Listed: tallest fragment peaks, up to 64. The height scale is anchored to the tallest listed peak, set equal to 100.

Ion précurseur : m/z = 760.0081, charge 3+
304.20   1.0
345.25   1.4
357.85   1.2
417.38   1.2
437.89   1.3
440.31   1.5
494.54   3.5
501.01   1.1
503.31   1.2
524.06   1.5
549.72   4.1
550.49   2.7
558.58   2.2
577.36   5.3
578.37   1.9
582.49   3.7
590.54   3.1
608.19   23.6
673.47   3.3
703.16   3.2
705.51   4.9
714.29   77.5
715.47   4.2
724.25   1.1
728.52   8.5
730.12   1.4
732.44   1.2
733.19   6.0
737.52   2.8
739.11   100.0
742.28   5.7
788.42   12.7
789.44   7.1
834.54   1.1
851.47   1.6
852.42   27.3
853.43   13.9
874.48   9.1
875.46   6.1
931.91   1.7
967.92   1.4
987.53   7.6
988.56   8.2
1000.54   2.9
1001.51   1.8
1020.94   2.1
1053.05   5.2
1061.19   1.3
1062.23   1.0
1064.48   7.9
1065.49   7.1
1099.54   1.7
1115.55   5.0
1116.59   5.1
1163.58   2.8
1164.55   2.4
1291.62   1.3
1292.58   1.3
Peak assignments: 577.36 -> y4+, 714.29 -> y5+ +H, 874.48 -> y6+ +C(+57.02), 987.53 -> y7+ +L, 1115.55 -> y8+ +Q, 558.58 -> y8++, 608.19 -> y9++ +V, 345.25 -> b1+ +(+229.16)-D, 737.52 -> b5+, 852.42 -> b6+ +D, 1064.48 -> b8+ +PD, 1163.58 -> b9+ +V, 582.49 -> b9++, 1291.62 -> b10+ +Q, 578.37 -> y4+ isotope, 715.47 -> y5+ isotope, 853.43 -> b6+ isotope, 875.46 -> y6+ isotope, 1164.55 -> b9+ isotope, 1292.58 -> b10+ isotope
Ranked matches:
1. (+229.16)-DTGSM(+15.99)DPDVQLC(+57.02)HC(+57.02)IER	99%
Chemical formula: C88[13C]4H149N26[15N]O34S3; Mass error: -0.1 ppm; Matched intensity: 48%; Cleavages seen: 9 of 16; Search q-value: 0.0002; Protein match: Integrator complex subunit 2 (INTS2, Q9H0H0); Taxon: Homo sapiens; Neutral mass: 2277.002 Da; Order taken from the database: T2-M5, P7-D8, C14-R17

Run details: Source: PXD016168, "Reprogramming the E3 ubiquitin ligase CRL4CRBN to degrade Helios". Sample species: Homo sapiens. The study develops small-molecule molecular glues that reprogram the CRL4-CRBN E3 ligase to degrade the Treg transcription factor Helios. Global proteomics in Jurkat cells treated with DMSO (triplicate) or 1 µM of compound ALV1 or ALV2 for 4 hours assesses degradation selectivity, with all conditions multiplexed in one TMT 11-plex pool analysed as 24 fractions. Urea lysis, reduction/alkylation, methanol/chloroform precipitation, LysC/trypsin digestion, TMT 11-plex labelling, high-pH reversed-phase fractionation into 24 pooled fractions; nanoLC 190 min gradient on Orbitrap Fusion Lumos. Sample details: run type: fraction series; strain: Jurkat; material: cells; health: T-cell acute lymphoblastic leukemia cell line; time: 4 hours; tmt channels: vehicle (DMSO) x3, ALV1 1 µM, ALV2 1 µM; fraction: 16. Proteins were digested with trypsin. Instrument used: Orbitrap Fusion Lumos. Fragmentation used: CID. Fragment tolerance: 0.5 m/z.